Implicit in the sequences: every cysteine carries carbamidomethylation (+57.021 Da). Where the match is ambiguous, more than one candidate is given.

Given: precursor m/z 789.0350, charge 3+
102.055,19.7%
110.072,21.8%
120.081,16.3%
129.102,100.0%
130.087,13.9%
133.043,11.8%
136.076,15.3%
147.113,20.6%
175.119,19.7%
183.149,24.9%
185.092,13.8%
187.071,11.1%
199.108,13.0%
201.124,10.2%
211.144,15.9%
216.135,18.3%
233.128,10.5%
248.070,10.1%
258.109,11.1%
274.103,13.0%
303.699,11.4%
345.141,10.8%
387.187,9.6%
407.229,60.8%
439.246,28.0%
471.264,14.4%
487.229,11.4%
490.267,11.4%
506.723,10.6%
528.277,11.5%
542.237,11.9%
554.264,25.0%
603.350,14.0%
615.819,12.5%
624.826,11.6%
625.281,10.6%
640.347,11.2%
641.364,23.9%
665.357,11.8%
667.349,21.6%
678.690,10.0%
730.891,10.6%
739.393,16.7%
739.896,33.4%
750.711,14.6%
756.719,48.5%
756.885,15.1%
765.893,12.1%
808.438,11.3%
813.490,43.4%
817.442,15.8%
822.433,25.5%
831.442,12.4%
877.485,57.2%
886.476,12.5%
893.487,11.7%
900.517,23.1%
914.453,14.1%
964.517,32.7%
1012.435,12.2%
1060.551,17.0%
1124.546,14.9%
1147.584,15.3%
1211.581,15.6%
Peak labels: 147.113 (y1), 407.229 (y3), 554.264 (y4), 667.349 (y5), 877.485 (y7), 439.246 (y7²⁺), 964.517 (y8), 1124.546 (y9), 1211.581 (y10), 216.135 (b2), 1012.435 (b10), 506.723 (b10²⁺), 542.237 (b11²⁺), 129.102 (y1-H2O), 130.087 (y1-NH3), 490.267 (y4-CH4SO), 603.350 (y5-CH4SO), 813.490 (y7-CH4SO), 900.517 (y8-CH4SO), 1060.551 (y9-CH4SO), 1147.584 (y10-CH4SO), 199.108 (b2-NH3), 528.277 (b6-H3PO4), 641.364 (b7-H3PO4), 914.453 (b10-H3PO4), 258.109 (int(GEA)), 274.103 (int(SGE)), 345.141 (int(SGEA)), 387.187 (int(LSGE)), 471.264 (int(PIIM[Oxidation])), 102.055 (imm(E)), 133.043 (imm(C(cam))), 136.076 (imm(Y))
Proposed peptides: {"SKS[Phospho]TAALSGEAASCSPIIM[Oxidation]PYK": "45%", "SKST[Phospho]AALSGEAASCSPIIM[Oxidation]PYK": "40%", "S[Phospho]KSTAALSGEAASCSPIIM[Oxidation]PYK": "5%", "SKSTAALS[Phospho]GEAASCSPIIM[Oxidation]PYK": "5%"}
Protein match: Ensconsin (MAP7, Q14244)
Organism: Homo sapiens
Neutral mass: 2364.083 Da

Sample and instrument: The sample was sourced from Homo sapiens. Sample conditions: material: cultured cells (cell line). The instrument was Q Exactive HF.